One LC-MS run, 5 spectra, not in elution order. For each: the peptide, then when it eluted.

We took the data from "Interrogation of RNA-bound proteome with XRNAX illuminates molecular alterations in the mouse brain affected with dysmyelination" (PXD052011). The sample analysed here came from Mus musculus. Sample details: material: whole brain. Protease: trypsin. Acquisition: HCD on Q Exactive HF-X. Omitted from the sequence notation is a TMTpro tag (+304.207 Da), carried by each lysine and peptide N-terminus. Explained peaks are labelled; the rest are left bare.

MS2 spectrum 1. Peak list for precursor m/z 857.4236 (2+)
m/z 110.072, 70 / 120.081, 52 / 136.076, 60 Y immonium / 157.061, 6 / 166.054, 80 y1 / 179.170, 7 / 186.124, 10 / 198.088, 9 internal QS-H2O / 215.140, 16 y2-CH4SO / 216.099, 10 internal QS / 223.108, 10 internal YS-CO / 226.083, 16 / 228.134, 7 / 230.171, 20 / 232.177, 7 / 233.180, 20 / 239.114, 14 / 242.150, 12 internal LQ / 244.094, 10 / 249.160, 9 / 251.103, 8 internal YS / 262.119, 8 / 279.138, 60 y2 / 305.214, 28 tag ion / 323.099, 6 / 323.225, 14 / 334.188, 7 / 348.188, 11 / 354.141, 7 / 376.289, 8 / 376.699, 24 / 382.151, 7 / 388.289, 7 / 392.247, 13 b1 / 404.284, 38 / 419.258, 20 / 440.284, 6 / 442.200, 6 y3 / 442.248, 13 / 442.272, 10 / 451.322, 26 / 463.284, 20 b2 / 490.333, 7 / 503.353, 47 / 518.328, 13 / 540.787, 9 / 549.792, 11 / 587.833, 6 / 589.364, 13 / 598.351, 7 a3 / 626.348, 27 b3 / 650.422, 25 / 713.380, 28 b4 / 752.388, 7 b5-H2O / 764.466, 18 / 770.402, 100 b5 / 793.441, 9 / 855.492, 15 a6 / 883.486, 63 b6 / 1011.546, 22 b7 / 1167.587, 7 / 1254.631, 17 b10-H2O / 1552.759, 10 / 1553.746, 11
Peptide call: SAYSGLQSSSYLM(+15.99) - 99%
tR = 56.5 min

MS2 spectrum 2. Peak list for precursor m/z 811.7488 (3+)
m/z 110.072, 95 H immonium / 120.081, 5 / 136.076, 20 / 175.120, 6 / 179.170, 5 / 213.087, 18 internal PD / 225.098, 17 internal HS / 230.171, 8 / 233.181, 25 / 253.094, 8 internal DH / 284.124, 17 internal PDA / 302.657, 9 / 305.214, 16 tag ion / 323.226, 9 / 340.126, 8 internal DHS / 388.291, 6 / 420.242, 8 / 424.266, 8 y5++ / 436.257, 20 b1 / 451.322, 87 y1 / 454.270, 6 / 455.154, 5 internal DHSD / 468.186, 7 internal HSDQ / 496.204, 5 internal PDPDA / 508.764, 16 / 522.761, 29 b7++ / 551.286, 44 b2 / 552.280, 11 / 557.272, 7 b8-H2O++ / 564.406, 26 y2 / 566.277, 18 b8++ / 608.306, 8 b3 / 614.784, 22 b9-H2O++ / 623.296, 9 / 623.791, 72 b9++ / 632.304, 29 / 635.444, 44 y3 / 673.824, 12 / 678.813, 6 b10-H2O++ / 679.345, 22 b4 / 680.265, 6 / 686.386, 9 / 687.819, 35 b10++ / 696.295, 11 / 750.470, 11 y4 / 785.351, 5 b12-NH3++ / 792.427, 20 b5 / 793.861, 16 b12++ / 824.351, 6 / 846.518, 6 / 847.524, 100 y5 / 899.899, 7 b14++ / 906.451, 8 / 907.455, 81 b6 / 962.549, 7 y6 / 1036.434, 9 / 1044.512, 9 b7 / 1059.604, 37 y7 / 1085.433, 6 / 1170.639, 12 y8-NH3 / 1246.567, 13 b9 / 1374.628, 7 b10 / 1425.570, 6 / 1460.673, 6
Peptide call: MN(+0.98)GALDHSDQPDPDAIK - 99%
tR = 48.5 min

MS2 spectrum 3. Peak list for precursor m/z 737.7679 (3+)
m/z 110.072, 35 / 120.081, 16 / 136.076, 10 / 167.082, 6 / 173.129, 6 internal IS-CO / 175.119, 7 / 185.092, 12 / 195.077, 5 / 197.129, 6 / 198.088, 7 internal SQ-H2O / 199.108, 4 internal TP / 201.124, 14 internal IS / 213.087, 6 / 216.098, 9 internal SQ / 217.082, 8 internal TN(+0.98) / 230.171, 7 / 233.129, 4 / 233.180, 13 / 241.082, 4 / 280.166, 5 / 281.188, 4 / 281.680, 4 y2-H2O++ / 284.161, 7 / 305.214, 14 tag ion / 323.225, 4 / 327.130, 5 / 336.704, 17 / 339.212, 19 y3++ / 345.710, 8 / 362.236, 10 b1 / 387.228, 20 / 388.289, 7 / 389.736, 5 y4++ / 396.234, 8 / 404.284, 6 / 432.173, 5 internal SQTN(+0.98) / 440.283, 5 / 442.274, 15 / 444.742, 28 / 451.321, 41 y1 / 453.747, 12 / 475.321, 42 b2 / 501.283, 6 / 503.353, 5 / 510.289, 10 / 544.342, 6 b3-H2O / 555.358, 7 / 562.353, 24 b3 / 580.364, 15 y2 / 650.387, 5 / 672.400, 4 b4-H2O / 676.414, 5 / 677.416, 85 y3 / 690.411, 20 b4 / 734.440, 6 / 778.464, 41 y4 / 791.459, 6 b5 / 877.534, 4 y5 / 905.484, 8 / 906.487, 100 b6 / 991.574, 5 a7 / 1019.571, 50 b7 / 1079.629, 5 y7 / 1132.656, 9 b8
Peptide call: GISQTN(+0.98)LITTVTPEK - 99%
tR = 59.8 min

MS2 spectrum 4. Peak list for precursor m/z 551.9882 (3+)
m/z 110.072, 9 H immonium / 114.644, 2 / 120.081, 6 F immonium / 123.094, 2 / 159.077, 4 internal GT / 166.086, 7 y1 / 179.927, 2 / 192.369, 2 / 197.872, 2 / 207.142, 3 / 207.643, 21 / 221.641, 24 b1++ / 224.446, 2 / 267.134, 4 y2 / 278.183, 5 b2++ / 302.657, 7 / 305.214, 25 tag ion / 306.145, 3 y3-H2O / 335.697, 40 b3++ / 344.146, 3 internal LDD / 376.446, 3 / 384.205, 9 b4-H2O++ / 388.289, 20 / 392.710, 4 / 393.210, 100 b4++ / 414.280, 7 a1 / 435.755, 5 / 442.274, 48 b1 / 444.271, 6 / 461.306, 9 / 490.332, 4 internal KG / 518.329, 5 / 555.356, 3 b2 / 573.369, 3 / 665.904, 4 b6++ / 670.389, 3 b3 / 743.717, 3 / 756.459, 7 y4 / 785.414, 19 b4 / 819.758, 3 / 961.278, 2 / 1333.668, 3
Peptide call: HLDDLKGTF - 99%
tR = 50.3 min

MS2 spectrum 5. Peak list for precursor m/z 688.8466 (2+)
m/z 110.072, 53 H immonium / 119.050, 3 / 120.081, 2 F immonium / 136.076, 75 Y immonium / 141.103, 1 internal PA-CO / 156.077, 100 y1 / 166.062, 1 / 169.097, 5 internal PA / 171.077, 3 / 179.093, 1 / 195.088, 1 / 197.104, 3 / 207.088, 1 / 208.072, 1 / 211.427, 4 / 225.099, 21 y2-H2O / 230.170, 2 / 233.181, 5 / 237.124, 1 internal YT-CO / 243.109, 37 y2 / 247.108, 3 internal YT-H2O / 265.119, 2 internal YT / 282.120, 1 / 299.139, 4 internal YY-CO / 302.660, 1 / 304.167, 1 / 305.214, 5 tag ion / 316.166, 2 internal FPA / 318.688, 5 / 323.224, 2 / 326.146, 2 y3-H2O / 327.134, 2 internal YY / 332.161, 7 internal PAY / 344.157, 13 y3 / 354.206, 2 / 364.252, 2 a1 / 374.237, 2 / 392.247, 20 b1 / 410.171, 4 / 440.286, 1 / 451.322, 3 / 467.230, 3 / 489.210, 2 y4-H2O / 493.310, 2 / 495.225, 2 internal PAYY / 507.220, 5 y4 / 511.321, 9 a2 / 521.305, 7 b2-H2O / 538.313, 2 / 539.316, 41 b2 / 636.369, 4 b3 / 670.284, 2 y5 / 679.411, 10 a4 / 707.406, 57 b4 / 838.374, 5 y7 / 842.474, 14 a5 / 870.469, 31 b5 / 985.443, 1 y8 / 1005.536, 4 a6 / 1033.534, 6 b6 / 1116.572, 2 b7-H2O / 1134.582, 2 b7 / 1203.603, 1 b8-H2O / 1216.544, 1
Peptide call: SFPAYYTSH - 99%
tR = 47.0 min